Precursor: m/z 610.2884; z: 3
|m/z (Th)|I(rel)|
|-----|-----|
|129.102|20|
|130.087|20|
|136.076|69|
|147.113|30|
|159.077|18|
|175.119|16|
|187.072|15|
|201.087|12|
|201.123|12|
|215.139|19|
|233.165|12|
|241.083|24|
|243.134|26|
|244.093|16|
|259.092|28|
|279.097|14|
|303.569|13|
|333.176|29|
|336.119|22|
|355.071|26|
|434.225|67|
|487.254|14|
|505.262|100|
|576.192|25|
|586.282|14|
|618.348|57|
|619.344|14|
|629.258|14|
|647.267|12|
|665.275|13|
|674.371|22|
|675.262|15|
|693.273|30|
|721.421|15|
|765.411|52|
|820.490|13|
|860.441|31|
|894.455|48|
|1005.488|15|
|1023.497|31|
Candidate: EEYDGVIEEFLATGEK (99%)
Calculated monoisotopic mass: 1827.8414 Da; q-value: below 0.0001; Precursor neutral mass: 1827.843 Da
Assigned peaks:
* 147.113 = y(1)
* 333.176 = y(3)
* 434.225 = y(4)
* 505.262 = y(5)
* 618.348 = y(6)
* 765.411 = y(7)
* 894.455 = y(8)
* 1023.497 = y(9)
* 259.092 = b(2)
* 693.273 = b(6)
* 129.102 = y(1)-H2O
* 130.087 = y(1)-NH3
* 487.254 = y(5)-H2O
* 1005.488 = y(9)-H2O
* 241.083 = b(2)-H2O
* 576.192 = b(5)-H2O
* 675.262 = b(6)-H2O
* 665.275 = a(6)
* 159.077 = internal TG
* 187.072 = internal GE
* 215.139 = internal IE-CO
* 243.134 = internal IE
* 279.097 = internal YD
* 336.119 = internal YDG
* 136.076 = imm(Y)

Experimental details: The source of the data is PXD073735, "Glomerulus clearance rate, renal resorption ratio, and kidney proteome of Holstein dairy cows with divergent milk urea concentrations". Derived from Bos taurus. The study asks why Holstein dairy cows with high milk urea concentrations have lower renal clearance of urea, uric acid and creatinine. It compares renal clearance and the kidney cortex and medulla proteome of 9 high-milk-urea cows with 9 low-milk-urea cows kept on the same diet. The proteins were cleaved with trypsin. Instrument: Q Exactive HF.